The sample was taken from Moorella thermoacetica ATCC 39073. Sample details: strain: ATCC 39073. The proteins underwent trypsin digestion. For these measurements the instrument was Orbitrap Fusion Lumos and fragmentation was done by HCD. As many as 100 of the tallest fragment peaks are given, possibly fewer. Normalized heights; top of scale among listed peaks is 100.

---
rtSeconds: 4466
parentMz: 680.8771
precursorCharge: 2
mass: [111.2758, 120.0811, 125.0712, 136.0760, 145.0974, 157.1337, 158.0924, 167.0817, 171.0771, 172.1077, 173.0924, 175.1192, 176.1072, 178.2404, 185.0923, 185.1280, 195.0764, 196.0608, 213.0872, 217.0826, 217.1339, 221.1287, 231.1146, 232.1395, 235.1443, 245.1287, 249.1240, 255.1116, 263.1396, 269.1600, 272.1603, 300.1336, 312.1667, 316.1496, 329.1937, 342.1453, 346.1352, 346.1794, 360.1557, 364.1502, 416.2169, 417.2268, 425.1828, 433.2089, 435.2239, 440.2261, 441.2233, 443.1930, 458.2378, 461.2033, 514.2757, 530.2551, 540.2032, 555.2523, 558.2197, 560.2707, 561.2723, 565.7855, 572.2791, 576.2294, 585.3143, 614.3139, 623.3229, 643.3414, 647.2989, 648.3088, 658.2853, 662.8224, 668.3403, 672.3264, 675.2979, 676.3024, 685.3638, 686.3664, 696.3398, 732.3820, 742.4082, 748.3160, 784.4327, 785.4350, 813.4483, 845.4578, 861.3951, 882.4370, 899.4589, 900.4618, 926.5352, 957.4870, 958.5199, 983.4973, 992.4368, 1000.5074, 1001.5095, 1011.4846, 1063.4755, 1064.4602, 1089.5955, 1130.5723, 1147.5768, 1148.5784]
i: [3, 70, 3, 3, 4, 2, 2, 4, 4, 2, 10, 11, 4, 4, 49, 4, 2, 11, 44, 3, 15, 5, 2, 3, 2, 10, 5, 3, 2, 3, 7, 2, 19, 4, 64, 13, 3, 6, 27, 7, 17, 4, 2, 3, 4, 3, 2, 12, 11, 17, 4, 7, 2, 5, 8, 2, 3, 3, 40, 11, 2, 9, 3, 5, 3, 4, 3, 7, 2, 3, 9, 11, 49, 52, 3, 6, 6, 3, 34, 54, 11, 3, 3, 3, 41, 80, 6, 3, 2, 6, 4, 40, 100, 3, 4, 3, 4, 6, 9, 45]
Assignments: 136.0760: imm(Y), 145.0974: a2, 173.0924: b2, 272.1603: b3, 416.2169: y4, 435.2239: b4, 530.2551: y5, 643.3414: y6, 742.4082: y7, 813.4483: y8, 926.5352: y9, 1089.5955: y10
Call: TAVYLAVLNPGDK [more likely than not, 75%]; none of these [less likely, 25%]
Observed mass: 1359.740 Da